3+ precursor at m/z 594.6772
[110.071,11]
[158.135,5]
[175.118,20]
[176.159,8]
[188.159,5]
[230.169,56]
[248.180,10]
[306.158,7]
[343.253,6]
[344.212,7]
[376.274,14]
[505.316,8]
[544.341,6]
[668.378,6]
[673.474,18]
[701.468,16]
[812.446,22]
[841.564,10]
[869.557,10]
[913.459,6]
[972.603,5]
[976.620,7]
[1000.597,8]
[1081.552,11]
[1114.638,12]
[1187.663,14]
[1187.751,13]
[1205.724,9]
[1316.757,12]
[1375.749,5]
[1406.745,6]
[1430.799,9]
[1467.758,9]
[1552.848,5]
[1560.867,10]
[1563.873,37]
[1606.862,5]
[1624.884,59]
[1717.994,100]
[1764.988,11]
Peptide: (tmt)-NK(tmt)PAMNYEK(tmt) - 0.99
Mods: a TMT 6/10/11-plex tag on the N-terminus, a TMT 6/10/11-plex tag on K2 and a TMT 6/10/11-plex tag on K9; Monoisotopic mass: 1781.0114 Da; Error: -0.9 ppm; Explained intensity: 32%; Cleavages seen: 7 of 8; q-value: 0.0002; From protein: ETS domain-containing protein (NEMVEDRAFT_v1g97743, A7RYB7); Protein positions: 46-54; Precursor neutral mass: 1781.010 Da
Ion assignments:
ion	m/z
cleaved tag	230.169
b1	344.212
y1	376.274
y2	505.316
y3	668.378
a2	673.474
b2	701.468
a4	841.564
b4	869.557
y5	913.459
a5	972.603
b5	1000.597
y7	1081.552
b6	1114.638
b8	1406.745

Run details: The specimen is from Nematostella vectensis. Sample details: material: decellularized mesoglea (extracellular matrix). The protein sample was treated with trypsin for digestion. The mass spectrometer was Q Exactive.